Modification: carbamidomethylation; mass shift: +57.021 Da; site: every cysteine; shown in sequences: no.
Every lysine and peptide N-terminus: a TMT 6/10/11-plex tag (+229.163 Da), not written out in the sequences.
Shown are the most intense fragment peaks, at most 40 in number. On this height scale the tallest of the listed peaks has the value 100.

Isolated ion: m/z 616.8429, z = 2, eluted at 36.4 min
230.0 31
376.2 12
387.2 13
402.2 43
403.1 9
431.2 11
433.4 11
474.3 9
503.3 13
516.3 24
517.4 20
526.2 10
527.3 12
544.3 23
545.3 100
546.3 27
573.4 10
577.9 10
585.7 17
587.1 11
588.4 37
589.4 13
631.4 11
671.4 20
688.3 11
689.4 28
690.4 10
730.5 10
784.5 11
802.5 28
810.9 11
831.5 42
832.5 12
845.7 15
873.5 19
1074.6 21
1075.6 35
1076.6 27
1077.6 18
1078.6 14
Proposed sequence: GDTVSIAQGR
Match confidence: 99%
Formula: C48[13C]4H90N15[15N]O18; Error: -0.9 ppm; Backbone bonds with an ion: 6 of 9; Protein: Uncharacterized protein (PCAL00307_LOCUS2685, A0A7S4E374); Residues whose order the peaks leave open: G1-D2, Q8-R10
Ions assigned: 431.2 (y4), 544.3 (y5 +I), 631.4 (y6 +S), 730.5 (y7 +V), 831.5 (y8 +T), 402.2 (b2 +GD), 503.3 (b3 +T), 689.4 (b5 +VS), 802.5 (b6 +I), 873.5 (b7 +A), 671.4 (b5-H2O), 784.5 (b6-H2O), 403.1 (b2 isotope), 690.4 (b5 isotope), 832.5 (y8 isotope)

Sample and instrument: Organism(s): Pelagomonas calceolata. Sample conditions: strain: CCMP1756; material: cells; medium: Aquil synthetic seawater; mixed conditions: iron replete, deplete and resupply at high and low light, day and night, plus pooled reference; fraction: 3. enzyme=trypsin. Precursors were fragmented using CID; instrument: LTQ Orbitrap Velos. The fragment scans are low resolution (about ±0.5 m/z).